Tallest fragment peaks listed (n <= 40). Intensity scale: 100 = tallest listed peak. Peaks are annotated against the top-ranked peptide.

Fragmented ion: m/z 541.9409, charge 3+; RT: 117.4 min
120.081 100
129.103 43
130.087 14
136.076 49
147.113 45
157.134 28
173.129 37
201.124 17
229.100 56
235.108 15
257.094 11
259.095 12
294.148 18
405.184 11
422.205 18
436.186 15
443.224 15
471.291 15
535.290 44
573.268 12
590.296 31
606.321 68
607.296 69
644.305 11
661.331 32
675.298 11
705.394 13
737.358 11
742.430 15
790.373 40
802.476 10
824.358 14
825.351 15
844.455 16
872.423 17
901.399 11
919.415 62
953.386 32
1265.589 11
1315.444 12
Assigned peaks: imm. F (120.081); y1-H2O (129.103); y1-NH3 (130.087); y1 (147.113); internal EE (259.095); y2 (294.148); y3-NH3 (405.184); y3 (422.205); b4 (443.224); y4-CH4SO (471.291); y4 (535.290); b5-NH3 (573.268); b5 (590.296); y5 (606.321); b6-NH3 (644.305); b6 (661.331); y6 (705.394); b7 (790.373); b8-H2O (901.399); b8 (919.415)
Sequence: KAENFAEEVALQM[+15.9949]K
Match confidence: 0.99
Formula: C70H114N18O24S | Theoretical neutral mass: 1622.7974 Da | Share of listed intensity explained: 57% | Cleavages seen: 10 of 13 | Taxon: Helicobacter pylori | Neutral mass: 1622.801 Da | Order taken from the database: K1-N4

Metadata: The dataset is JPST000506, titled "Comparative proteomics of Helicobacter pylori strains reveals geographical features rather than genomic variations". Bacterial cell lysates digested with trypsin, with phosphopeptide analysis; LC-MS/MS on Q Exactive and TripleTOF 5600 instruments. Experimental condition: organism: Helicobacter pylori. Cleavage enzyme: trypsin.